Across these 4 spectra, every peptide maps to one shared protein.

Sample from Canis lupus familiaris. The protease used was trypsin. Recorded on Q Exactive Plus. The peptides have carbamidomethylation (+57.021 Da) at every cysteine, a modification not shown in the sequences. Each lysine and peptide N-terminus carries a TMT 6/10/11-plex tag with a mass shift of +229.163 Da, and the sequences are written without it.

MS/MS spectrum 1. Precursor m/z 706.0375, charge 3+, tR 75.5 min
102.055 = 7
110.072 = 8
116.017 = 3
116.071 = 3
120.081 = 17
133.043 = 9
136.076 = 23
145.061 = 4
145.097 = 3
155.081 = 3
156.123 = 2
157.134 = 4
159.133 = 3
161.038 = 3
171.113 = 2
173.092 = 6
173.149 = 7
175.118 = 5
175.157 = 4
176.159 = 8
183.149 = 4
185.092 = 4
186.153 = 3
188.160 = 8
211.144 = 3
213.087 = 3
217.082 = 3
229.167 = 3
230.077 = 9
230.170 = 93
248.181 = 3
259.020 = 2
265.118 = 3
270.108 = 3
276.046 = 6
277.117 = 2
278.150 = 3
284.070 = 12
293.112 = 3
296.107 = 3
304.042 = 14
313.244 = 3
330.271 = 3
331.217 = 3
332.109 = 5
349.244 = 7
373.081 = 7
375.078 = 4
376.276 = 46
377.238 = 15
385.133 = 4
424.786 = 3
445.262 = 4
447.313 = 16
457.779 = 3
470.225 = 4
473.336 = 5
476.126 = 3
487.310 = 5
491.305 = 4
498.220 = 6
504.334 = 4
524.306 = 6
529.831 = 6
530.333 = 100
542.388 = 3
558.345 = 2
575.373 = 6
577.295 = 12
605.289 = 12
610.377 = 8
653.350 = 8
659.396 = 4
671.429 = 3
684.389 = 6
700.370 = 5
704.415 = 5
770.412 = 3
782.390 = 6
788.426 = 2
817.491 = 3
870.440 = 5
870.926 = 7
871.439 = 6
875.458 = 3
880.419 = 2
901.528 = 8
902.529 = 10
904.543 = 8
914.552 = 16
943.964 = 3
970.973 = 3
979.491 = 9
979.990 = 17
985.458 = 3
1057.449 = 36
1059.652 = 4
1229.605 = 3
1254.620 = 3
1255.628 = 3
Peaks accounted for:
ion	m/z
y1 +K	376.276
y2 +D	491.305
y3²⁺ +K	424.786
y5 +PN	1059.652
y5²⁺	530.333
y10²⁺	870.440
b1 +F	377.238
b2 +F	524.306
b3 +E	653.350
b4 +E	782.390
b6 +CD	1057.449
b10²⁺	870.926
a1	349.244
prec-NH3³⁺	700.370
DPNK internal	684.389
imm. E	102.055
imm. F	120.081
imm. C(cam)	133.043
intact tag	230.170
Interpretation: FFEECDPNKDK - 0.99

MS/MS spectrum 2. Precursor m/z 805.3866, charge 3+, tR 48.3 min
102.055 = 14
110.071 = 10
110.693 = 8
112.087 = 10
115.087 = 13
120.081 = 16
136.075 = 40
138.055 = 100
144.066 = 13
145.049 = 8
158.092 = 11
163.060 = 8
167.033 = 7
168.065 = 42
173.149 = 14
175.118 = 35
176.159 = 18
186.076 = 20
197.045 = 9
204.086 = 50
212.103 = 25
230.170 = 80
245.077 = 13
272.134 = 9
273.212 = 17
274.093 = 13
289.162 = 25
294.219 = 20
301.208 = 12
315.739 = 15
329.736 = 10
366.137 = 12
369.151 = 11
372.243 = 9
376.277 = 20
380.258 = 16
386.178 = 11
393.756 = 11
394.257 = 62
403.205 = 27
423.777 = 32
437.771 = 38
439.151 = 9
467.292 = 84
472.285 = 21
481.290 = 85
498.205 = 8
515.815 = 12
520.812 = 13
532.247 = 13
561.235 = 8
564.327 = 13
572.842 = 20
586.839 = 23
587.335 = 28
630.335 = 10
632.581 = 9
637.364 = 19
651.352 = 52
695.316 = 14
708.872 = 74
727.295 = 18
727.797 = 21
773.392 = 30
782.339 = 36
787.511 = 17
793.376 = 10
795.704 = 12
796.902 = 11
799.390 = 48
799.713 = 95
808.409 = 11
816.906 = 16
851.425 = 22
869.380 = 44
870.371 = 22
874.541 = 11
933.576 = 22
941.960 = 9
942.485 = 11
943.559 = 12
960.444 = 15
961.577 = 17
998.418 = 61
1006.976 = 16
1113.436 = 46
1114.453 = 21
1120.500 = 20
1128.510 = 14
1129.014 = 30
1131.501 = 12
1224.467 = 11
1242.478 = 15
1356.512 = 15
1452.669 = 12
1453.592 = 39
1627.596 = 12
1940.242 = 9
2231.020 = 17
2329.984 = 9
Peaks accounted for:
ion	m/z
y1 +R	175.118
y2 +N	289.162
y3 +N	403.205
y4 +E	532.247
y5 +Y	695.316
y6 +S	782.339
y7 +S	869.380
y8 +E	998.418
y9 +D	1113.436
y10 +E	1242.478
y11 +N	1356.512
y12 +P	1453.592
y12²⁺	727.295
b1²⁺ +K	294.219
b2²⁺ +A	329.736
b3 +E	787.511
b3²⁺	394.257
b4 +S	874.541
b4²⁺	437.771
b5 +S	961.577
b5²⁺	481.290
b7²⁺ +PN	586.839
b8²⁺ +E	651.352
b9²⁺ +D	708.872
b10²⁺ +E	773.392
b11²⁺ +S	816.906
b13²⁺ +SY	941.960
b16²⁺ +ENN	1120.500
y1-NH3	158.092
y2-NH3	272.134
y3-NH3	386.178
y10-H2O	1224.467
b5-H2O	943.559
b5-H2O²⁺	472.285
b6-H2O²⁺	520.812
b11-NH3²⁺	808.409
b12-H2O²⁺	851.425
a5	933.576
prec-H2O³⁺	799.390
prec-NH3³⁺	799.713
PN internal	212.103
ED internal	245.077
imm. E	102.055
imm. R-NH3	112.087
imm. Y	136.075
intact tag	230.170
b7²⁺+i	587.335
y12²⁺+i	727.797
Interpretation: KAESSPNEDESSYENNR - 0.99

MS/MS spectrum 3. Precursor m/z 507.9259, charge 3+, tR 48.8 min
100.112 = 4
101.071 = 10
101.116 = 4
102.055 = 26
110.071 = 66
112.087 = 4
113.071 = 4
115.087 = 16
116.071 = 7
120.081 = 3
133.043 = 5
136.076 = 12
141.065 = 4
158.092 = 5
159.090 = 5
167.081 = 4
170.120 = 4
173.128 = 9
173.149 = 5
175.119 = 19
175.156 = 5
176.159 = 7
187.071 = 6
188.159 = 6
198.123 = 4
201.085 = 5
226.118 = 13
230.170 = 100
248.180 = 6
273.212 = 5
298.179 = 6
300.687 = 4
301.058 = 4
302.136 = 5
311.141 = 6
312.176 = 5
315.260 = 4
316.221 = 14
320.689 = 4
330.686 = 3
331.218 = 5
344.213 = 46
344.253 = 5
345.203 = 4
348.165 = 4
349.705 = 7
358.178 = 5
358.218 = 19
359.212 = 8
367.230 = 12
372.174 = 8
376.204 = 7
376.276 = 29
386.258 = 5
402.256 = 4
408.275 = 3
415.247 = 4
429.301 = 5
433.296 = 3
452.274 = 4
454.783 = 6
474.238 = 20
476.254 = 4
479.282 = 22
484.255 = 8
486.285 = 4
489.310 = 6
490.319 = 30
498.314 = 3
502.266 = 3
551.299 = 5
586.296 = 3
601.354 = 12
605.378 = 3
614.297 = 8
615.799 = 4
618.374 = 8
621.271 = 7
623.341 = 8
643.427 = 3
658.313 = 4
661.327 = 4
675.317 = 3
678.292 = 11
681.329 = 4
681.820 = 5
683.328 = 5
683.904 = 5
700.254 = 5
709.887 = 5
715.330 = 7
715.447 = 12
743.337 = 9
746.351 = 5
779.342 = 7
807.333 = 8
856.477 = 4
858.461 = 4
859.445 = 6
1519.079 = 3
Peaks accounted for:
ion	m/z
y1 +K	376.276
y2 +N	490.319
y3 +Q	618.374
y4²⁺ +P	358.218
b1 +E	359.212
b2 +D	474.238
b3 +M[Oxidation]	621.271
b4 +G	678.292
b5 +E	807.333
y3-NH3	601.354
y4-NH3²⁺	349.705
b4-CH4SO	614.297
b5-CH4SO	743.337
a1	331.218
a5	779.342
imm. Q	101.071
imm. E	102.055
intact tag	230.170
Interpretation: EDM[Oxidation]GEPQNK - 0.99

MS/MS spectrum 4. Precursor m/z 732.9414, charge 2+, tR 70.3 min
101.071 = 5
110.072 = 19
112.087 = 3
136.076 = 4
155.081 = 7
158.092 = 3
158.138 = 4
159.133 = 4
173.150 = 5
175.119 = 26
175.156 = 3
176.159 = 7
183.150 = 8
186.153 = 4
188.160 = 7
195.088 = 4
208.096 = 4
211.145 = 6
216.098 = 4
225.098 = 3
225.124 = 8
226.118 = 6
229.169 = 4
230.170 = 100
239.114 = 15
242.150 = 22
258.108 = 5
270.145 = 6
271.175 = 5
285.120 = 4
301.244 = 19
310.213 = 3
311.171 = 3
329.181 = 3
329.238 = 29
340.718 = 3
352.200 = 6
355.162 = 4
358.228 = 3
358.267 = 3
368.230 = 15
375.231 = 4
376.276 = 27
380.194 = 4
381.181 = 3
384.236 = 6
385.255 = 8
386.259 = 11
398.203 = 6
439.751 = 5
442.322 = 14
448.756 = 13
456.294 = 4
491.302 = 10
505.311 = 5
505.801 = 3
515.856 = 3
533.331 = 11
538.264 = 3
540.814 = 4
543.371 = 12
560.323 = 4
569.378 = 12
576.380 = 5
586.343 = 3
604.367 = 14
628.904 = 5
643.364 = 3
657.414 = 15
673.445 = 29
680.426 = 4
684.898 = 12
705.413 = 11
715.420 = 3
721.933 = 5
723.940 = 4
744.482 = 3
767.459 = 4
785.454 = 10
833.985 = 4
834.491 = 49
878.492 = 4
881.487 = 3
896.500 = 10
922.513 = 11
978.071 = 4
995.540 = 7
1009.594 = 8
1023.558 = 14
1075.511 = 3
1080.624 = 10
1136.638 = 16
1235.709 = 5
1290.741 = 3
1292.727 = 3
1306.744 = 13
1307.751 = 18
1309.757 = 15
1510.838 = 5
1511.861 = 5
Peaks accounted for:
ion	m/z
y1 +R	175.119
y3 +PL	385.255
y4 +A	456.294
y5 +L	569.378
y7 +SE	785.454
y8 +H	922.513
y9 +T	1023.558
y10 +L	1136.638
b1 +V	329.238
b2 +L	442.322
b3 +T	543.371
b4 +H	680.426
b5 +S	767.459
b5²⁺	384.236
b6 +E	896.500
b6²⁺	448.756
b7 +L	1009.594
b8 +A	1080.624
b8²⁺	540.814
b10 +PL	1290.741
y1-NH3	158.092
y2-NH3	271.175
y3-NH3	368.230
b5-H2O²⁺	375.231
b6-H2O	878.492
b6-H2O²⁺	439.751
a1	301.244
prec-H2O²⁺	723.940
LTH internal	352.200
imm. H	110.072
imm. R-NH3	112.087
intact tag	230.170
Interpretation: VLTHSELAPLR - 0.99

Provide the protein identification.
SPARC (SPARCL1, A0A8P0PH25).

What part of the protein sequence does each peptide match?
EDMGEPQNK (148-156), KAESSPNEDESSYENNR (427-443), VLTHSELAPLR (625-635), FFEECDPNKDK (648-658).

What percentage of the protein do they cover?
In residues: 48 of 682, or 7%.